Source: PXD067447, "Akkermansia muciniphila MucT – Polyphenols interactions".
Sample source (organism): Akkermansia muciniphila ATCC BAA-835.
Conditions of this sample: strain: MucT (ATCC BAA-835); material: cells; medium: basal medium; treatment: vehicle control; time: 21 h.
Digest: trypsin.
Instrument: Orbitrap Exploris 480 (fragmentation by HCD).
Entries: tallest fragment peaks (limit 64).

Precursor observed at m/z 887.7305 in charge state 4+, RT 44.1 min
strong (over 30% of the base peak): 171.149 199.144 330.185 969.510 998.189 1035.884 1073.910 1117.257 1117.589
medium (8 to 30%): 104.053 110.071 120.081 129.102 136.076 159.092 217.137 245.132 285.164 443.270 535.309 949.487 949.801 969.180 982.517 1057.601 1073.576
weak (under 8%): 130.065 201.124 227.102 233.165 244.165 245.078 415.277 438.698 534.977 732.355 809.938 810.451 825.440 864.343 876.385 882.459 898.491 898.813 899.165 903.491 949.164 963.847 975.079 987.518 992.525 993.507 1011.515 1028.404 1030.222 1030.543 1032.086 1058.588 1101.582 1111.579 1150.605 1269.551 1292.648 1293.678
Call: VVMIISPDSTGRTVVLTELMIFKERPGAASSDK (confidence 0.90)
PTMs: none | Bond coverage: 8 of 32 | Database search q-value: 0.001 | Precursor neutral mass: 3546.893 Da | Stretches of unproven order: P7-D8, S9-E18, L19-R25, P26-K33
Peak identities: 732.355 y8; 825.440 y15²⁺; 898.491 y25³⁺; 969.180 y27³⁺; 998.189 y28³⁺; 1035.884 y29³⁺; 1073.576 y30³⁺; 1117.257 y31³⁺; 199.144 b2; 330.185 b3; 443.270 b4; 129.102 y1-H2O; 171.149 a2; 415.277 a4; 201.124 internal IS; 217.137 internal MI-CO; 245.132 internal MI; 104.053 imm(M); 120.081 imm(F); 969.510 y27³⁺ M+1; 1073.910 y30³⁺ M+1; 1117.589 y31³⁺ M+1